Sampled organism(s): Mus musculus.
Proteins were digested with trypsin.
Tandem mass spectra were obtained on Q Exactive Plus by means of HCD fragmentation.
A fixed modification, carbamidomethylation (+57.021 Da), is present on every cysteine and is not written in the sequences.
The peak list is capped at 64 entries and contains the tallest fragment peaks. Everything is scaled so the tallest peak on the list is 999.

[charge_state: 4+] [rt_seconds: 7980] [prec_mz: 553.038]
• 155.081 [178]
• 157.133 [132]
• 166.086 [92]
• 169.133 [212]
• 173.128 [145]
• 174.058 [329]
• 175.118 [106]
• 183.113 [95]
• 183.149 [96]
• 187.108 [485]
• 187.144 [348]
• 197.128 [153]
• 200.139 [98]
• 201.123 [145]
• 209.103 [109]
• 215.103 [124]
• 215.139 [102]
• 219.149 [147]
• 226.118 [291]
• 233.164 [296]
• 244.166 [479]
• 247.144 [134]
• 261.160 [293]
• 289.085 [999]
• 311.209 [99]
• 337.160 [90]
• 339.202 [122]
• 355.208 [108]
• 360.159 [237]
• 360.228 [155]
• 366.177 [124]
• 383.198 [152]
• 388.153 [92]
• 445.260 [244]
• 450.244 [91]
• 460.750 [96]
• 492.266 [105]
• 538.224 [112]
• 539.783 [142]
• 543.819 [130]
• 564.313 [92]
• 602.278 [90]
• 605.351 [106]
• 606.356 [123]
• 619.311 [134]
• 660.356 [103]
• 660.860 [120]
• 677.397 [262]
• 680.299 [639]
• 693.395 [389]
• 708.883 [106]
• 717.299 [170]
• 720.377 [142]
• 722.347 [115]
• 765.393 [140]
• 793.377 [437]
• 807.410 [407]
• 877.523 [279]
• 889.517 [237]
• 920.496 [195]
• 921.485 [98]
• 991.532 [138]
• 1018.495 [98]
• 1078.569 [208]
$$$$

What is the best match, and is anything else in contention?
AAGHLDDLPGALSALSDLHAHK
Confidence in the match: confident

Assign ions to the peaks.
355.21: y(3)
492.27: y(4)
605.35: y(5)
720.38: y(6)
807.41: y(7)
920.50: y(8)
460.75: y(8)^2+
991.53: y(9)
1078.57: y(10)
539.78: y(10)^2+
660.36: y(13)^2+
708.88: y(14)^2+
337.16: b(4)
450.24: b(5)
680.30: b(7)
793.38: b(8)
1018.50: b(11)
226.12: internal-PGA
339.20: internal-LPGA
366.18: internal-HLD
660.86: y(13)^2+ isotope

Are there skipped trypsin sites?
The peptide contains none.

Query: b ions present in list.
b4, b5, b7, b8 and b11.

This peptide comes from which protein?
Hemoglobin subunit alpha (Hba, P01942), residues 70 to 91 (other genes whose proteins hold it: 7).

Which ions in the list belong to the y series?
y3, y4, y5, y6, y7, y8, y9, y10, y13 and y14.